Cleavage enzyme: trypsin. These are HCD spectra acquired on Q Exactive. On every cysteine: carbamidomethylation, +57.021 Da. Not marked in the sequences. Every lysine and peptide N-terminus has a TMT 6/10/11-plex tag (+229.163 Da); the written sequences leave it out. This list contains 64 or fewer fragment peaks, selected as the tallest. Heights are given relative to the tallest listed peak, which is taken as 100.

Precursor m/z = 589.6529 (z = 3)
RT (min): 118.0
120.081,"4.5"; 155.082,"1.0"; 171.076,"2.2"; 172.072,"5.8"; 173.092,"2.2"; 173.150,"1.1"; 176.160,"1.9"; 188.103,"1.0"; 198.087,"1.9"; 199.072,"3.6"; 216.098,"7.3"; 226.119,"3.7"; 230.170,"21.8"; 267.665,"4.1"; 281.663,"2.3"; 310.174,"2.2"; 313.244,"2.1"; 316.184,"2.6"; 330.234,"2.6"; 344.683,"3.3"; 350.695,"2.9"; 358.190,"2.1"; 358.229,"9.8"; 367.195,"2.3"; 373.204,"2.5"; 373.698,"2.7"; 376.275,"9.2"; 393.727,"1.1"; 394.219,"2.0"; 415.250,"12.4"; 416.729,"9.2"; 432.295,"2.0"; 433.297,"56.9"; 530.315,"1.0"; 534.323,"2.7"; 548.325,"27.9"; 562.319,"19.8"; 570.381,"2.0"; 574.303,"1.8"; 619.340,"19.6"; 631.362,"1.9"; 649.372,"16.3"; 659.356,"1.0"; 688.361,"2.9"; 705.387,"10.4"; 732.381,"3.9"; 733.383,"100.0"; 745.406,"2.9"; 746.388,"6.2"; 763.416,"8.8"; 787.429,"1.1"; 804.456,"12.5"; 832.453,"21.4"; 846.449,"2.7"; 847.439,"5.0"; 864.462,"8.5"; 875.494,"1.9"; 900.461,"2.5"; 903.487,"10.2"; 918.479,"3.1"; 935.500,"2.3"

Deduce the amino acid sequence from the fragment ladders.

The precursor ion at m/z 589.6529 carries charge 3+, so its neutral mass is 1765.937 Da.

Take water plus a proton (19.018) as the start and read the y series from the C-terminus:
y1 376.275: +357.257 = K(+229.16)
y2 433.297: +57.022 = G
y3 548.325: +115.028 = D
y4 649.372: +101.047 = T
y5 763.416: +114.044 = N
y6 864.462: +101.046 = T
y7 935.500: +71.038 = A
Last y ion to MH+: 831.44 = a stretch that the mass alone does not identify

b series, read from the N-terminus, starting from a proton (1.007):
b1 358.229: +357.222 = Q with the terminal +229.16
b2 415.250: +57.021 = G
b3 562.319: +147.069 = F
b4 619.340: +57.021 = G
b5 733.383: +114.043 = N
b6 832.453: +99.070 = V
b7 903.487: +71.034 = A

Peptide match QGFGNVATNTDGK; calc. mass 1765.936 Da.

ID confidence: confident
Assigned peaks: 376.275 y1 +K, 433.297 y2 +G, 548.325 y3 +D, 649.372 y4 +T, 763.416 y5 +N, 864.462 y6 +T, 935.500 y7 +A, 358.229 b1 +Q, 415.250 b2 +G, 562.319 b3 +F, 619.340 b4 +G, 733.383 b5 +N, 832.453 b6 +V, 903.487 b7 +A, 530.315 y3-H2O, 631.362 y4-H2O, 316.184 y4-H2O++, 745.406 y5-H2O, 746.388 y5-NH3, 373.204 y5-H2O++, 373.698 y5-NH3++, 846.449 y6-H2O, 847.439 y6-NH3, 918.479 y7-NH3, 330.234 a1, 534.323 a3, 705.387 a5, 804.456 a6, 875.494 a7, 155.082 int AT-H2O, 172.072 int GN, 173.092 int AT, 188.103 int TN-CO, 198.087 int TN-H2O, 216.098 int TN, 120.081 Imm-F, 230.170 intact tag